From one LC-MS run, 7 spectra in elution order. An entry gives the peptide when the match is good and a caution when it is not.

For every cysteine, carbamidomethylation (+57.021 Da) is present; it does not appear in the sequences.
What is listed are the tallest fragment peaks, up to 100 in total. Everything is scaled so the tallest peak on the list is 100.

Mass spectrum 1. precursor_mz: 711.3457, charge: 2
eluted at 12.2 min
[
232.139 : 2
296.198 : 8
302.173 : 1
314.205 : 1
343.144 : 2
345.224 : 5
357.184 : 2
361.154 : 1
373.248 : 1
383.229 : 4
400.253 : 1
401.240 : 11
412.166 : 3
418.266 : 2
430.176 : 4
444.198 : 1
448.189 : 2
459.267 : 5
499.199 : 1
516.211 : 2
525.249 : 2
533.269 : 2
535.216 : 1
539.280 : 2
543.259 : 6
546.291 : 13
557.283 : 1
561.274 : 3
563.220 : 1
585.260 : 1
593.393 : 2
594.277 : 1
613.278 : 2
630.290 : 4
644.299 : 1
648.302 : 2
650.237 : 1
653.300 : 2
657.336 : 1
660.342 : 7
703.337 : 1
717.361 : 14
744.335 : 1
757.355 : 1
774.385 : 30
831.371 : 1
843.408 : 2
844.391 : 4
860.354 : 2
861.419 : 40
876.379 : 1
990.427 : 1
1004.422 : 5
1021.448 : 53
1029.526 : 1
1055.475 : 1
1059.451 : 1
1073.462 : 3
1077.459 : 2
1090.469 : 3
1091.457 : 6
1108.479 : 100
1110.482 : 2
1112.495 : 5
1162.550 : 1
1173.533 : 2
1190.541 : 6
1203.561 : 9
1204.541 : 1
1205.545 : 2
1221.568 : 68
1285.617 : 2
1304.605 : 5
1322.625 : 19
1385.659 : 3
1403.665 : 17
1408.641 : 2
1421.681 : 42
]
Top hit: LSCSVLNSSPAMR
Estimated confidence: moderate, 70%
Other possibilities: LSCSLVNSSPAMR, very low, 30%
The order of two neighbouring residues is in doubt.
Assigned peaks for the leading candidate: 343.144 = b_3-H2O, 361.154 = b_3, 430.176 = b_4-H2O, 448.189 = b_4, 561.274 = y_5, 648.302 = y_6, 660.342 = b_6, 744.335 = y_7-H2O, 757.355 = b_7-NH3, 774.385 = b_7, 843.408 = b_8-H2O, 844.391 = b_8-NH3, 861.419 = b_8, 1203.561 = y_11-H2O, 1204.541 = y_11-NH3, 1221.568 = y_11

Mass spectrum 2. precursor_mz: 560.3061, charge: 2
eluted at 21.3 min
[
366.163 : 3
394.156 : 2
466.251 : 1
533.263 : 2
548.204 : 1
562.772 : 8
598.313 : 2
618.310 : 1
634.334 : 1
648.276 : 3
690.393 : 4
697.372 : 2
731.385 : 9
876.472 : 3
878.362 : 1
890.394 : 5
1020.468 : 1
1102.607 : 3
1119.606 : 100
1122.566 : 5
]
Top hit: SRWPAVFTR
Estimated confidence: high, 90%
Modified residues: none
Precursor mass error: -0.8 ppm
Stretches of unproven order: S1-R2, P4-A5, F7-R9
Assigned peaks: 598.313 = b_5, 690.393 = y_6, 697.372 = b_6, 876.472 = y_7, 1119.606 = p

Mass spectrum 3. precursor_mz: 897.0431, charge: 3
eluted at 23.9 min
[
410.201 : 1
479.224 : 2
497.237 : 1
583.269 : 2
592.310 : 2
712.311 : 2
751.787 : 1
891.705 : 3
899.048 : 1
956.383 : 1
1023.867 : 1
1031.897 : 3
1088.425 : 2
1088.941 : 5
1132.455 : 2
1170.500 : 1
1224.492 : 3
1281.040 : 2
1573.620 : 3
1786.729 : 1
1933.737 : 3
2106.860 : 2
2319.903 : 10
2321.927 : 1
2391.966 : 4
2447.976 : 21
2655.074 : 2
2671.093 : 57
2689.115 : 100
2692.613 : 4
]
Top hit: QLGAGSIEECAAKCEEDEEFTCR
Estimated confidence: very high, 99%
Modified residues: only the fixed ones
Precursor mass error: -1.0 ppm
Source protein: Plasminogen (PLG, P00747)
Stretches of unproven order: G3-A4, G5-S6, E9-A11, K13-E16, D17-E18, F20-R23
Assigned peaks: 410.201 = b_5-NH3, 497.237 = b_6-NH3, 583.269 = y_4, 712.311 = y_5, 751.787 = y_11++, 956.383 = y_7, 1031.897 = y_16++, 1088.425 = y_17++, 1170.500 = b_12-NH3, 1224.492 = y_21++, 1281.040 = y_22++, 1573.620 = y_12, 1933.737 = y_15, 2106.860 = b_19, 2319.903 = y_19, 2447.976 = y_21, 2689.115 = p

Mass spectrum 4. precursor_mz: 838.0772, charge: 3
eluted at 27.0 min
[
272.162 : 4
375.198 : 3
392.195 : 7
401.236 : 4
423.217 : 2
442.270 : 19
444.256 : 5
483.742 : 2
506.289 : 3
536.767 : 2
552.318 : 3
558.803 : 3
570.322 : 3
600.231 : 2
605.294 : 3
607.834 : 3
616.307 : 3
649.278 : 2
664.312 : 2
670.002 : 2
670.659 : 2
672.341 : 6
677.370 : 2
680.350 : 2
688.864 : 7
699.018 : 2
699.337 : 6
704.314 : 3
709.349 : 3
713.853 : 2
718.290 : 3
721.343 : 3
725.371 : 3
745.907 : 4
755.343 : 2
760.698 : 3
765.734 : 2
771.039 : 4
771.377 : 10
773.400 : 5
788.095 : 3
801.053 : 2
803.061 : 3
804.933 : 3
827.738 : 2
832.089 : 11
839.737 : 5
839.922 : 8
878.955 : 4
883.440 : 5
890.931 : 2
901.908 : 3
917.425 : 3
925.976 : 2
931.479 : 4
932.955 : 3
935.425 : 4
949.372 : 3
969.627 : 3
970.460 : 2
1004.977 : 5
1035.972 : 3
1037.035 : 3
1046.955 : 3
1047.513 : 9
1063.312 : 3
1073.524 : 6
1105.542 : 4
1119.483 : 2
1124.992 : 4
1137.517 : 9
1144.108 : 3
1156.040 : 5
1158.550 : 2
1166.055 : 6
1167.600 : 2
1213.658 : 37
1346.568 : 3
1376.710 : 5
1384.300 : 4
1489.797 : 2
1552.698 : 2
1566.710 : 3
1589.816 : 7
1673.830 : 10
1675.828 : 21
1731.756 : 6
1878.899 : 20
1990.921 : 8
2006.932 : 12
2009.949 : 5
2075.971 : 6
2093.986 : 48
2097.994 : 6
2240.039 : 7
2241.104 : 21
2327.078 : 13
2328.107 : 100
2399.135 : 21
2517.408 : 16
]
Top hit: IASFSQNCDIYPGKDFVQPPTK
Estimated confidence: very high, 99%
Modified residues: only the fixed ones
Precursor mass error: -0.3 ppm
Source protein: Kininogen-1 (KNG1, P01042)
Stretches of unproven order: N7-D9, G13-K14, D15-V17, P19-K22
Assigned peaks: 272.162 = b_3, 442.270 = y_4, 552.318 = y_5-H2O, 558.803 = y_10++, 570.322 = y_5, 616.307 = b_6-H2O, 680.350 = y_12-NH3++, 688.864 = y_12++, 832.089 = p-H2O+++, 931.479 = y_8, 1035.972 = b_18++, 1047.513 = y_18++, 1119.483 = b_10-NH3, 1156.040 = y_20-NH3++, 1213.658 = y_11, 1376.710 = y_12, 1489.797 = y_13, 1878.899 = y_16, 2006.932 = y_17, 2075.971 = y_18-H2O, 2093.986 = y_18, 2241.104 = y_19, 2328.107 = y_20, 2399.135 = y_21

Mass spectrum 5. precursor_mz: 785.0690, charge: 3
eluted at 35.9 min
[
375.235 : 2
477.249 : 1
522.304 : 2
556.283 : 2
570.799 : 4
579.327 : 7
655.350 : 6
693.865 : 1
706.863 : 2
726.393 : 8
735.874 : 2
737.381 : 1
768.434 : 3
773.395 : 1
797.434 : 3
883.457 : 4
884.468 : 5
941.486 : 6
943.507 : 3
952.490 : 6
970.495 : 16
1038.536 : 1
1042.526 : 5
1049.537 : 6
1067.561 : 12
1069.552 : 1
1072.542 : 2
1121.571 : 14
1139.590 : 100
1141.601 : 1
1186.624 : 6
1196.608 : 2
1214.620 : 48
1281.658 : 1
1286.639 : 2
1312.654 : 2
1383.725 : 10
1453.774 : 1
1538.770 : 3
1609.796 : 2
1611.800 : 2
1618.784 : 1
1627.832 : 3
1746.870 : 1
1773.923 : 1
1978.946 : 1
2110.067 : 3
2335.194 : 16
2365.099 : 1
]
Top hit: SRPSQVLDSPFPTGSAFGFSLR
Estimated confidence: very high, 99%
Modified residues: none
Precursor mass error: -0.5 ppm
Source protein: Integrin alpha-IIb (ITGA2B, P08514)
Stretches of unproven order: S1-R2, P3-Q5, S20-R22
Assigned peaks: 375.235 = y_3, 522.304 = y_4, 556.283 = b_5, 579.327 = y_5, 655.350 = b_6, 706.863 = b_13++, 726.393 = y_6, 735.874 = y_14++, 768.434 = b_7, 797.434 = y_7, 883.457 = b_8, 884.468 = y_8, 941.486 = y_9, 952.490 = b_9-H2O, 970.495 = b_9, 1042.526 = y_10, 1049.537 = b_10-H2O, 1067.561 = b_10, 1121.571 = y_11-H2O, 1139.590 = y_11, 1186.624 = a_11, 1196.608 = b_11-H2O, 1214.620 = b_11, 1286.639 = y_12, 1383.725 = y_13, 1538.770 = b_15-H2O, 1609.796 = b_16-H2O, 1627.832 = b_16, 1978.946 = b_19, 2110.067 = y_20

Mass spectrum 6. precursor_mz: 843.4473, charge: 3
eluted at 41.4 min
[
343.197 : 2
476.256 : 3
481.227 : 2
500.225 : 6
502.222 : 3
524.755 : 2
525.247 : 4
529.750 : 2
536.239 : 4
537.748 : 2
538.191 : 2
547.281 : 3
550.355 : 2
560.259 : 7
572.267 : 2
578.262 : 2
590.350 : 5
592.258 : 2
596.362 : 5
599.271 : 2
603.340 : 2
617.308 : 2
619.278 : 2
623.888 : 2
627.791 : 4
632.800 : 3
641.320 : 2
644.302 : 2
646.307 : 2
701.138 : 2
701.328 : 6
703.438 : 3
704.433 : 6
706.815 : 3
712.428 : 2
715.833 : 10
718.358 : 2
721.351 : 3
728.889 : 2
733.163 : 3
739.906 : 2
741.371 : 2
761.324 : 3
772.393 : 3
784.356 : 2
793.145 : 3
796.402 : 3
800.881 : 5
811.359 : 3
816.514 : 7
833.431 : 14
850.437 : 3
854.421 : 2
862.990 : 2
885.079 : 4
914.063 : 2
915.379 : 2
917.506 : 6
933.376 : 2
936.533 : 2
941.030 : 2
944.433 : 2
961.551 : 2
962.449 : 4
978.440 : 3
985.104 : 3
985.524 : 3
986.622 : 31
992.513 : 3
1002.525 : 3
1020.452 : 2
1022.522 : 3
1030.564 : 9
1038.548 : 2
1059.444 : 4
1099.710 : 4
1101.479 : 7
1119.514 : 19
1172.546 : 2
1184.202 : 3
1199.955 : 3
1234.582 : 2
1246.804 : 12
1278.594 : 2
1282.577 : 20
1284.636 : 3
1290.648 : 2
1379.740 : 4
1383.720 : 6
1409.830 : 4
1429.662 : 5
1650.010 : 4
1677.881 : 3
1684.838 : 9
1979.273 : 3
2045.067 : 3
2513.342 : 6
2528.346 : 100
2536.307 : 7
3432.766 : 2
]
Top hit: YVNRNDAQSAYFIGLLISLDKK
Estimated confidence: high, 90%
Modified residues: none
Precursor mass error: -9.2 ppm
Source protein: Macrophage mannose receptor 1 (MRC1, P22897)
Stretches of unproven order: Y1-Q8, S9-A10, G14-L15, S18-K22
Assigned peaks: 481.227 = b_8++, 550.355 = y_10++, 560.259 = b_10++, 590.350 = y_5, 623.888 = y_11++, 703.438 = y_6, 706.815 = b_12-NH3++, 816.514 = y_7, 944.433 = b_8-NH3, 986.622 = y_9, 1099.710 = y_10, 1119.514 = b_10, 1282.577 = b_11, 1409.830 = y_12, 1429.662 = b_12, 2528.346 = p

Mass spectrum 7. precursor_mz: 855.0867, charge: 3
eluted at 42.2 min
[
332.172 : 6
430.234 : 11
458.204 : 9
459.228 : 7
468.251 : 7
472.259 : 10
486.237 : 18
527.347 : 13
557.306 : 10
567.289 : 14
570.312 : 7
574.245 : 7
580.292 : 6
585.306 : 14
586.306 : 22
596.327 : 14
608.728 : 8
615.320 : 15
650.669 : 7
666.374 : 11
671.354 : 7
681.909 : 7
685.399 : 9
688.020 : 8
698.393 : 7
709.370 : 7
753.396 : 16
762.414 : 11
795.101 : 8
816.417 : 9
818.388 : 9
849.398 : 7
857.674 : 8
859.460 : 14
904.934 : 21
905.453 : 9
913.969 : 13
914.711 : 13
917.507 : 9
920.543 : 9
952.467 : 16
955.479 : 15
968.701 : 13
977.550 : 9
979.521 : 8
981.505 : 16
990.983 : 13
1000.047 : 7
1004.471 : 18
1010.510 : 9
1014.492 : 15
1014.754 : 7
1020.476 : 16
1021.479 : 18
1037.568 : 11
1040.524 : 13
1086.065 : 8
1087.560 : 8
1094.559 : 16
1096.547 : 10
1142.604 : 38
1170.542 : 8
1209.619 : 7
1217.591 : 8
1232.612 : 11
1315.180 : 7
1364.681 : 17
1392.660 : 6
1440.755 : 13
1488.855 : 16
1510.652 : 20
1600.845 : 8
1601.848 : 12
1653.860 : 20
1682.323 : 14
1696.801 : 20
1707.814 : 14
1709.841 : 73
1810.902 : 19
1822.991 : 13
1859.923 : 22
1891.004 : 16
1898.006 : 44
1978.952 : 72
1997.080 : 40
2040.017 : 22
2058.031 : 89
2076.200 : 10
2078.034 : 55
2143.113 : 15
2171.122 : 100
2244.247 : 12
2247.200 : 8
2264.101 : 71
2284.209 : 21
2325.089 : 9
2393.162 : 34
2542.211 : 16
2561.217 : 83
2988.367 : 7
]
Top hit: GLEWVAVIWYDGSNKYYADSVK
Estimated confidence: high, 90%
Modified residues: none
Precursor mass error: -1.9 ppm
Source protein: Immunoglobulin heavy variable 3-33 (IGHV3-33, P01772)
Stretches of unproven order: G1-L2, A6-V7, I8-S13, N14-K22
Assigned peaks: 430.234 = y_4-H2O, 486.237 = b_4, 567.289 = b_5-H2O, 585.306 = b_5, 904.934 = y_15++, 1014.492 = b_17-NH3++, 1087.560 = y_9, 1978.952 = y_17, 2078.034 = y_18, 2264.101 = y_19, 2393.162 = y_20

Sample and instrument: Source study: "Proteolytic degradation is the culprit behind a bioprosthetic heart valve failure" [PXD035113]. Derived from Homo sapiens. Protein digestion was performed with trypsin. Recorded on maXis.